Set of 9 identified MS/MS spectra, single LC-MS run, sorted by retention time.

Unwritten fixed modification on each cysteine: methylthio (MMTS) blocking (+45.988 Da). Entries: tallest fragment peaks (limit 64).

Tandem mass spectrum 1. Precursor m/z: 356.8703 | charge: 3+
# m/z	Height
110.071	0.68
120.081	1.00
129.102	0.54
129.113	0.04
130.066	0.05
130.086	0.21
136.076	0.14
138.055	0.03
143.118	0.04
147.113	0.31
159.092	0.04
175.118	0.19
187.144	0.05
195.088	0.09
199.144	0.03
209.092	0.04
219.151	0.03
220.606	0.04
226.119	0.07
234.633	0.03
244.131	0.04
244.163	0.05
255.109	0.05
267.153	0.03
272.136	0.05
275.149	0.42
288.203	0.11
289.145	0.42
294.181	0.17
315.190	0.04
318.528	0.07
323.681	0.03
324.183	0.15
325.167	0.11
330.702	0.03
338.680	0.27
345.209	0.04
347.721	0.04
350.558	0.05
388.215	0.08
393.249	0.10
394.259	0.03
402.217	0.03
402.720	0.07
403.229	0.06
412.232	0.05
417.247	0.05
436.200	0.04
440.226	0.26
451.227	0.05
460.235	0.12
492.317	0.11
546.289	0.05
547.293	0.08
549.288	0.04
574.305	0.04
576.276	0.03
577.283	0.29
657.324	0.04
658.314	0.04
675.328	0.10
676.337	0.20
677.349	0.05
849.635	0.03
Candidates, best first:
#1 DRPAHVVFK - 99%
Fragment assignments: {"F immonium": 120.081, "H immonium": 110.071, "y1-H2O+": 129.102, "b5++": 289.145, "y1+": 147.113, "b5+": 577.283, "b6++": 338.680, "b4+": 440.226, "y1-NH3+": 130.086, "y2+": 294.181, "y4+": 492.317, "y3+": 393.249, "b7++": 388.215, "y8+++": 318.528, "a4+": 412.232, "b2+": 272.136, "b2-NH3+": 255.109, "a5+": 549.288, "y5++": 315.190, "R immonium": 129.113, "int(VV)": 199.144}

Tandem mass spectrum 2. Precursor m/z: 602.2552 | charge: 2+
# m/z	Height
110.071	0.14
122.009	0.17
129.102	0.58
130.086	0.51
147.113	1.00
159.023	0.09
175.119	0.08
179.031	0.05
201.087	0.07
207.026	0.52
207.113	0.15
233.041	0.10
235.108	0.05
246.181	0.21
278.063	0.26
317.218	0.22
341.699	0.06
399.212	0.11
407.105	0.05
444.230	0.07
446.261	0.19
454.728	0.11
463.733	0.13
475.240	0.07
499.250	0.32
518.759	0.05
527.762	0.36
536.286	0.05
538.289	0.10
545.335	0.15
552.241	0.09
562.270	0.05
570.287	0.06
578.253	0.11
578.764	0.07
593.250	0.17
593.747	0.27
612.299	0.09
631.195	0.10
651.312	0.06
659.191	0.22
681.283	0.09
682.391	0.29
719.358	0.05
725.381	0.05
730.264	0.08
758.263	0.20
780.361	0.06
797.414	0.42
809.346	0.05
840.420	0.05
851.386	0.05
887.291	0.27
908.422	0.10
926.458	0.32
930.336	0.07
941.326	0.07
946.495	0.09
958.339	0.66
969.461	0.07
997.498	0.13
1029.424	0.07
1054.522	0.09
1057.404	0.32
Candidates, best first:
#1 CGAEDHVEAVK - 90%
Fragment assignments: {"y1+": 147.113, "b9+": 958.339, "y1-H2O+": 129.102, "b2+": 207.026, "y1-NH3+": 130.086, "y7+": 797.414, "y10++": 527.762, "y9++": 499.250, "b10+": 1057.404, "y8+": 926.458, "y6+": 682.391, "precursor-NH3++": 593.747, "b3+": 278.063, "y3+": 317.218, "b6+": 659.191, "y2+": 246.181, "b7+": 758.263, "y4+": 446.261, "a1+": 122.009, "precursor-H2O++": 593.250, "y5+": 545.335, "H immonium": 110.071, "y8++": 463.733, "y9+": 997.498, "y7++": 399.212, "y8-H2O++": 454.728, "a6+": 631.195, "y10+": 1054.522, "a7+": 730.264, "int(AE)": 201.087, "y6++": 341.699, "a2+": 179.031, "b4+": 407.105, "y10-H2O++": 518.759}

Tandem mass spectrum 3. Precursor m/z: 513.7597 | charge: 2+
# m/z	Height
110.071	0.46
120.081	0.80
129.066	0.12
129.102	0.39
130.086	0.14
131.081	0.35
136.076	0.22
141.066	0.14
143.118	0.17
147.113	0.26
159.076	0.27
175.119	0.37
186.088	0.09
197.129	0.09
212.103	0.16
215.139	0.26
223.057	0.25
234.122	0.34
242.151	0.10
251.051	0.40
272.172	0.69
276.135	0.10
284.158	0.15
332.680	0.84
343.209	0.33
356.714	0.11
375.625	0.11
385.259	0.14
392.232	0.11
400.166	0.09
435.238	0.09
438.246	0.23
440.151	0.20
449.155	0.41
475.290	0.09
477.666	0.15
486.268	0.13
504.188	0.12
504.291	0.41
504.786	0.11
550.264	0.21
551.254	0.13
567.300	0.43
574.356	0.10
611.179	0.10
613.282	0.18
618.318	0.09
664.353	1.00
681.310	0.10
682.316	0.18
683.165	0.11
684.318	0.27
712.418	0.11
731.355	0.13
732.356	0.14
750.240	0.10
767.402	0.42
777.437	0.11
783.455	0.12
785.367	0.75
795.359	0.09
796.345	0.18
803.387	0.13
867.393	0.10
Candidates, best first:
#1 AGITASYSEK - 90%
Fragment assignments: {"y7+": 785.367, "y1-H2O+": 129.102, "y6+": 684.318, "y1+": 147.113, "Y immonium": 136.076, "y5+": 613.282, "y1-NH3+": 130.086, "b2+": 129.066, "b3+": 242.151}

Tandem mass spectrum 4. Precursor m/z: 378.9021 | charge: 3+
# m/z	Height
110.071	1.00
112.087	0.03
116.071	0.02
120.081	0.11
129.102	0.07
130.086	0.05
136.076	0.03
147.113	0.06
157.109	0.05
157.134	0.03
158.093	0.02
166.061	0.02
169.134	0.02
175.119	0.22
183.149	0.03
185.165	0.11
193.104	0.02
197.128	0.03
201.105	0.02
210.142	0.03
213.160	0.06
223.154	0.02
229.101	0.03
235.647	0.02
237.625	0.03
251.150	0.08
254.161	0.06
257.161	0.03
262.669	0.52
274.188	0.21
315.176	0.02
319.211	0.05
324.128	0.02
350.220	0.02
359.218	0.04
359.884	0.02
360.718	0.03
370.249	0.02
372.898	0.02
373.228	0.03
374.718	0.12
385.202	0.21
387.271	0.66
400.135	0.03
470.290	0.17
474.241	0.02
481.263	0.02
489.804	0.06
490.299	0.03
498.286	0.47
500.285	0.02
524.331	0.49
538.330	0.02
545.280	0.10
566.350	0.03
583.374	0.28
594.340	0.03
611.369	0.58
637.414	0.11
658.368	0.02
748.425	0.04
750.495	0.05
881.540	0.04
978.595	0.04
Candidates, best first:
#1 RPMLLHLVR - 99%
Fragment assignments: {"H immonium": 110.071, "y3+": 387.271, "b5+": 611.369, "y4++": 262.669, "y4+": 524.331, "b4+": 498.286, "a5+": 583.374, "y1+": 175.119, "y2+": 274.188, "b3+": 385.202, "a4+": 470.290, "b6++": 374.718, "y5+": 637.414, "int(LV-CO)": 185.165, "int(LH)": 251.150, "y8++": 489.804, "int(LV)": 213.160, "b2+": 254.161, "y1-H2O+": 157.109, "y5++": 319.211, "y6+": 750.495, "b6+": 748.425, "y8+": 978.595, "y7+": 881.540, "precursor-NH3+++": 373.228, "R-NH3 immonium": 112.087, "int(PM)": 229.101, "y2-NH3+": 257.161, "b5-NH3+": 594.340, "y1-NH3+": 158.093, "int(PM-CO)": 201.105, "int(LH-CO)": 223.154, "int(HLV)": 350.220, "precursor-H2O+++": 372.898, "y3-NH3+": 370.249, "b4-NH3+": 481.263, "b3++": 193.104}

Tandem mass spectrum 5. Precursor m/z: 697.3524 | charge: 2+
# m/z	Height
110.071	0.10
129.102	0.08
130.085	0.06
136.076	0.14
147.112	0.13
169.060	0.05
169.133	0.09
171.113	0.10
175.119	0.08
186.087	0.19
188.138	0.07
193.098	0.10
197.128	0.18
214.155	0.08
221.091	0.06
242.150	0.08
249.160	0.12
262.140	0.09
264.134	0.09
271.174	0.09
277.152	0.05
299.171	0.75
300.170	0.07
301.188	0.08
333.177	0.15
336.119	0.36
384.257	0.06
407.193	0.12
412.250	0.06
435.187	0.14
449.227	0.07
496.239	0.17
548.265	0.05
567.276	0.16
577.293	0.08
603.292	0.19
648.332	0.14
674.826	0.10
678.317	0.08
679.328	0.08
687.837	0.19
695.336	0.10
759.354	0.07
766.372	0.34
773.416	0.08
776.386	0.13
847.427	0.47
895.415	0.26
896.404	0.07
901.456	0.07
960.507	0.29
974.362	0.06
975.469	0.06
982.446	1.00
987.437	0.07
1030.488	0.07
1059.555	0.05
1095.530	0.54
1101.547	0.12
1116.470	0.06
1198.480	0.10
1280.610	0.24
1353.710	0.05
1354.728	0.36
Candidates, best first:
#1 IGQLSEAQAYADK - 99%
Fragment assignments: {"y9+": 982.446, "b3+": 299.171, "y10+": 1095.530, "y7+": 766.372, "y8+": 895.415, "y12+": 1280.610, "y11-H2O++": 603.292, "int(GQ)": 186.087, "y4+": 496.239, "y5+": 567.276, "y3+": 333.177, "Y immonium": 136.076, "y1+": 147.112, "y6+": 695.336, "b2+": 171.113, "y2+": 262.140, "a3+": 271.174, "y1-H2O+": 129.102, "int(QL-CO)": 214.155, "int(QL)": 242.150, "y1-NH3+": 130.085, "y10++": 548.265}
Probably co-isolated: GYDVIAQAQSGTGK [z=2] - b2+ 221.091, b3+ 336.119, b4+ 435.187, y6+ 577.293, y7+ 648.332, y8+ 776.386, y9+ 847.427, y10+ 960.507

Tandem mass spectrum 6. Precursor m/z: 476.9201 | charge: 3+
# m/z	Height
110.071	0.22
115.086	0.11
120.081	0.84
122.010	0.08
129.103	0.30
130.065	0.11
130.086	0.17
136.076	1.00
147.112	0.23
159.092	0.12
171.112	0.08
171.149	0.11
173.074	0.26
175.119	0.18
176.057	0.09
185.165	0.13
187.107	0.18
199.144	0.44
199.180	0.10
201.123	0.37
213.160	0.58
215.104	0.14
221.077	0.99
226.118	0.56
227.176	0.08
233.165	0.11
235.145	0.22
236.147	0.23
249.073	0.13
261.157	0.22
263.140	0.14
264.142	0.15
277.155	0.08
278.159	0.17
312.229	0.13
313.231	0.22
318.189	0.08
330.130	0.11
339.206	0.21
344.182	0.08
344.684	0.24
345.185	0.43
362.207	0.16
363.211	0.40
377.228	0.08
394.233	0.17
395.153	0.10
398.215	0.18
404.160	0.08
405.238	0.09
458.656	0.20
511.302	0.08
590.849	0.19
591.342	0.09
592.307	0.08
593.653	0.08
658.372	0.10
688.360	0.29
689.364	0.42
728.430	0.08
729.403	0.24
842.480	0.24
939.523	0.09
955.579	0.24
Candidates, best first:
#1 CVPQIIAFLHNK - 99%
Fragment assignments: {"a2+": 221.077, "F immonium": 120.081, "y1-H2O+": 129.103, "y8+": 955.579, "y7+": 842.480, "y6+": 729.403, "y1+": 147.112, "H immonium": 110.071, "y2+": 261.157, "int(PQI)": 339.206, "y10++": 590.849, "y3+": 398.215, "y1-NH3+": 130.086, "y10+++": 394.233, "b2+": 249.073, "y5+": 658.372, "y4+": 511.302, "a1+": 122.010}

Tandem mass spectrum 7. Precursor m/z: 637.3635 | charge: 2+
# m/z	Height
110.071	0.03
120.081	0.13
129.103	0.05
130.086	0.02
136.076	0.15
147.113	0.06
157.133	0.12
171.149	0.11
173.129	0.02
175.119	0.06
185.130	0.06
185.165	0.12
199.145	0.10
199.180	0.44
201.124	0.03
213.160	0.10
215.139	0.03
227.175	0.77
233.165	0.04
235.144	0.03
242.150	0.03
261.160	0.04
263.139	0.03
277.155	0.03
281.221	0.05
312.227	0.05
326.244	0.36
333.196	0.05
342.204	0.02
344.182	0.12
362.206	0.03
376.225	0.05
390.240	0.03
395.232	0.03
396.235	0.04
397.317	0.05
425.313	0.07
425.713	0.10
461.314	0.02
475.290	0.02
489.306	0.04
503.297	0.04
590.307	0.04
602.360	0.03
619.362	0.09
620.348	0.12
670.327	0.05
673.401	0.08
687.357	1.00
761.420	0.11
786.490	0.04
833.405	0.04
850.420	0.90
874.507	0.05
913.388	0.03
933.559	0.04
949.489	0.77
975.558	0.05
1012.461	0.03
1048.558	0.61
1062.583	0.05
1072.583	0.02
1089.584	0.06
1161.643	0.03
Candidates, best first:
#1 ALNTITDLVWK - 90%
Fragment assignments: {"a2+": 157.133, "y6+": 761.420, "y1+": 147.113, "b2+": 185.130, "y9+": 1089.584, "y1-H2O+": 129.103, "y7+": 874.507, "y2+": 333.196, "y8+": 975.558, "y1-NH3+": 130.086, "y9-NH3+": 1072.583}
Probably co-isolated: LLVVYPWTQR [z=2] - y1+ 175.119, b2+ 227.175, b3+ 326.244, b4+ 425.313, y4+ 590.307, y5+ 687.357, y6+ 850.420, y7+ 949.489, y8+ 1048.558, y9+ 1161.643

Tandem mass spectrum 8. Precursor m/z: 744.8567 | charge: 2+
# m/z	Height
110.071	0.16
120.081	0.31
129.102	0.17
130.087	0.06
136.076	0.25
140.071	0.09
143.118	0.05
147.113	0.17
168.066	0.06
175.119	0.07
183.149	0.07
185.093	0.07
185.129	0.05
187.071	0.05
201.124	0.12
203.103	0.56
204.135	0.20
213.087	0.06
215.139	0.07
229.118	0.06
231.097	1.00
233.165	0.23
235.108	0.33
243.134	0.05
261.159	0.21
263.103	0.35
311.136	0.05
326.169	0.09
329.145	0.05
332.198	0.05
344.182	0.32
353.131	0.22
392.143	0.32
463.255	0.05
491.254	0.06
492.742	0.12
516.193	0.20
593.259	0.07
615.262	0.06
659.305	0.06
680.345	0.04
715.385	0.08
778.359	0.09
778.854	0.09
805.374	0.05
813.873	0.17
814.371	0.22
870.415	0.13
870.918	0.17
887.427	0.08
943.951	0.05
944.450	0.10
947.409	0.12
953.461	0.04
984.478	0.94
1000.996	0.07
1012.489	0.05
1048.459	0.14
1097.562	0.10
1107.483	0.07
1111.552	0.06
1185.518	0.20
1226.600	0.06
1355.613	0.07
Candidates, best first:
#1 DFELPGDTLYYR - 99%
Fragment assignments: {"y8+": 984.478, "b2+": 263.103, "a2+": 235.108, "b3+": 392.143, "F immonium": 120.081, "Y immonium": 136.076, "y8++": 492.742, "y9+": 1097.562, "y5+": 715.385, "y7+": 887.427, "y1+": 175.119, "b6+": 659.305, "y10+": 1226.600}

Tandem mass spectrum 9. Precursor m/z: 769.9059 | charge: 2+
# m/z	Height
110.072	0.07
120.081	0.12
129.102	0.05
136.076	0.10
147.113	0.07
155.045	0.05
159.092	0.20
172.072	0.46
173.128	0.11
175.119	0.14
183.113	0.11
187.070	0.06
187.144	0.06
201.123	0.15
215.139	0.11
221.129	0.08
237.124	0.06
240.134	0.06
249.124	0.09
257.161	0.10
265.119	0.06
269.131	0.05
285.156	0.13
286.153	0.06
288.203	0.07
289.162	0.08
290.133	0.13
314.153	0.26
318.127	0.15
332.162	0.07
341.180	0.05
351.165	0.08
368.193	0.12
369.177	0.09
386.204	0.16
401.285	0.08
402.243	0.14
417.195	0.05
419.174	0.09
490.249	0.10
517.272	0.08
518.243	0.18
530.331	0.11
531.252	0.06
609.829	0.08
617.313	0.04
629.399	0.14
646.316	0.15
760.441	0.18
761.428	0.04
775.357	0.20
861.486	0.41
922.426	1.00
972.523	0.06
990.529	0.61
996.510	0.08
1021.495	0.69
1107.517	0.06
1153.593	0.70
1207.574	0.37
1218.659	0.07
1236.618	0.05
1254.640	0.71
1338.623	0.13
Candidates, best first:
#1 GNITYETMVEILR - 90%
Fragment assignments: {"y10+": 1254.640, "y9+": 1153.593, "y8+": 990.529, "b2+": 172.072, "y7+": 861.486, "y6+": 760.441, "b4+": 386.204, "y1+": 175.119, "y5+": 629.399, "b3+": 285.156, "b4-H2O+": 368.193, "int(IT)": 215.139, "y4+": 530.331, "Y immonium": 136.076, "a3+": 257.161, "b4-NH3+": 369.177, "y3+": 401.285, "y2+": 288.203, "int(TY-CO)": 237.124, "int(TY)": 265.119, "int(IT-CO)": 187.144, "y8-H2O+": 972.523, "b5-H2O+": 531.252, "b2-NH3+": 155.045}
Probably co-isolated: VTMWVFEEDIGGR [z=2] - b2+ 201.123, y3+ 289.162, b3+ 332.162, y4+ 402.243, y5+ 517.272, b4+ 518.243, b5+ 617.313, y6+ 646.316, y7+ 775.357, y8+ 922.426, y9+ 1021.495, y10+ 1207.574, y11+ 1338.623

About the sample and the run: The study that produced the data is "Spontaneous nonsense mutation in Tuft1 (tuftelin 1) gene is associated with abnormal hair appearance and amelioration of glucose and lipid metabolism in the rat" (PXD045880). Origin (species): Rattus norvegicus. Sample details: strain: BXH6 recombinant inbred; material: liver; genotype: Tuft1 nonsense mutant. The proteins underwent trypsin digestion. Note that the data were acquired on Orbitrap Exploris 480 with HCD fragmentation.